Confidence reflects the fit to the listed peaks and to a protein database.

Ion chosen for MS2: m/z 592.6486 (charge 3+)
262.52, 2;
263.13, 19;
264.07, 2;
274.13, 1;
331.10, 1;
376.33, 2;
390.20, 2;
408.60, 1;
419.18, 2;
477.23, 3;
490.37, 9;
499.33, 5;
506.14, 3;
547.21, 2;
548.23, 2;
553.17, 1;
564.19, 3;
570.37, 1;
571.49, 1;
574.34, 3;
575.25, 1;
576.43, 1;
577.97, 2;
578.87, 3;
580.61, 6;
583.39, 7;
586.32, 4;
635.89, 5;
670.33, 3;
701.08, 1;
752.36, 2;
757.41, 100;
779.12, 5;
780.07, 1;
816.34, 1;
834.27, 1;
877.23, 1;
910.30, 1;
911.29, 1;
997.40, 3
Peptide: [TMT6plex]-IAVFSSYWSSRPF (strong)
PTMs: a TMT 6/10/11-plex tag on the N-terminus | Molecular formula: C83[13C]4H123N18[15N]O21 | Calculated mass: 1774.9245 Da | Error: -0.3 ppm | Intensity explained: 76% | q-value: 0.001 | Source protein: Protein rogdi homolog (Rogdi, Q3TDK6) | Species: Mus musculus | Stretches of unproven order: I1-Y7, W8-S9, S10-R11, P12-F13
Identified fragments:
262.52, 2 = unassigned;
263.13, 19 = y2;
264.07, 2 = unassigned;
274.13, 1 = unassigned;
331.10, 1 = unassigned;
376.33, 2 = unassigned;
390.20, 2 = y6²⁺;
408.60, 1 = unassigned;
419.18, 2 = unassigned;
477.23, 3 = unassigned;
490.37, 9 = b7-H2O²⁺;
499.33, 5 = b7²⁺;
506.14, 3 = y4;
547.21, 2 = unassigned;
548.23, 2 = unassigned;
553.17, 1 = unassigned;
564.19, 3 = unassigned;
570.37, 1 = unassigned;
571.49, 1 = unassigned;
574.34, 3 = unassigned;
575.25, 1 = unassigned;
576.43, 1 = unassigned;
577.97, 2 = unassigned;
578.87, 3 = unassigned;
580.61, 6 = unassigned;
583.39, 7 = b8-H2O²⁺;
586.32, 4 = unassigned;
635.89, 5 = b9²⁺;
670.33, 3 = b10-H2O²⁺;
701.08, 1 = unassigned;
752.36, 2 = unassigned;
757.41, 100 = b11²⁺;
779.12, 5 = y6;
780.07, 1 = y6 13C;
816.34, 1 = unassigned;
834.27, 1 = unassigned;
877.23, 1 = unassigned;
910.30, 1 = unassigned;
911.29, 1 = unassigned;
997.40, 3 = b7

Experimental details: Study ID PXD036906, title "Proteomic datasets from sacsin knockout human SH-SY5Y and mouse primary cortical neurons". Sampled organism(s): Mus musculus. Proteins were proteolysed with trypsin. Fragmentation: CID. Fragment m/z values are accurate only to about 0.5.